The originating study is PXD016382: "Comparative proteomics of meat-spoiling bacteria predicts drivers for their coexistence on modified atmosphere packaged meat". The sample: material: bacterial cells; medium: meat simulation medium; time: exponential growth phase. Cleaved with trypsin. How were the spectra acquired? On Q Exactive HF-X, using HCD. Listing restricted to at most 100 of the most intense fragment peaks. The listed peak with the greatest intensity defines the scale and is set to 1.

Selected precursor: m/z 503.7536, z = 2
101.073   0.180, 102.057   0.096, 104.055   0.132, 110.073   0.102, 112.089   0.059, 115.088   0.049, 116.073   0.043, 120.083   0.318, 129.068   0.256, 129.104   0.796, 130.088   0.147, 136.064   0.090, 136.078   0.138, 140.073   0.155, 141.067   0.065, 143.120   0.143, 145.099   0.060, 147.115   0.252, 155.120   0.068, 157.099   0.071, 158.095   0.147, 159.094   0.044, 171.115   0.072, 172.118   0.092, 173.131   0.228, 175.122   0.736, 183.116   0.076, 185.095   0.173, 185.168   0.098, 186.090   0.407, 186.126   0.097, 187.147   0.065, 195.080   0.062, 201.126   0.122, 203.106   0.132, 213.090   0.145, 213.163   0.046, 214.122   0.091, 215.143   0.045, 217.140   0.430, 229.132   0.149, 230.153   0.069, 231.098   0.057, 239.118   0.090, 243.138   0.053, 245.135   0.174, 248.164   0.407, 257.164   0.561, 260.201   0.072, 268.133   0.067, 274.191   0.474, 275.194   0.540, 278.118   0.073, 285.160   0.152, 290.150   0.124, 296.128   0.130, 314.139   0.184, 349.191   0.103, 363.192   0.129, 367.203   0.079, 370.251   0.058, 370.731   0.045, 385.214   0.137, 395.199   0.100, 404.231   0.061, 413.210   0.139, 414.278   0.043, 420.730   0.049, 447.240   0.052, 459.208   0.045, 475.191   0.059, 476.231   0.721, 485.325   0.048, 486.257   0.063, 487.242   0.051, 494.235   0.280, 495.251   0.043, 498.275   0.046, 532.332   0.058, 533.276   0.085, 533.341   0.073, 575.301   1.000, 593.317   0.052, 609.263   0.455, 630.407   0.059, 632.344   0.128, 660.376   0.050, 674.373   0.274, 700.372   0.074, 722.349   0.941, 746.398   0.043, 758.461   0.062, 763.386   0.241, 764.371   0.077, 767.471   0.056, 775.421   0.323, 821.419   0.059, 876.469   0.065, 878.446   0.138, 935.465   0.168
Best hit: AGGVLDMDTK
Confidence in the match: 99%
Close rivals: n/a
PTMs: none
Calculated monoisotopic mass: 1005.4801 Da
Mass error: +12.5 ppm
Explained intensity: 36%
Measured neutral mass: 1005.493 Da
Residues the ladder does not order: none
Annotated peaks:
101.073,a2
104.055,imm(M)
129.068,b2
129.104,y1-H2O
130.088,y1-NH3
147.115,y1
158.095,a3
186.090,b3
214.122,internal-GGV
230.153,y2-H2O
248.164,y2
257.164,a4
285.160,b4
296.128,y5-H2O(2+)
363.192,y3
385.214,internal-GVLD
475.191,internal-LDMD
494.235,y4
609.263,y5
722.349,y6
821.419,y7
878.446,y8
935.465,y9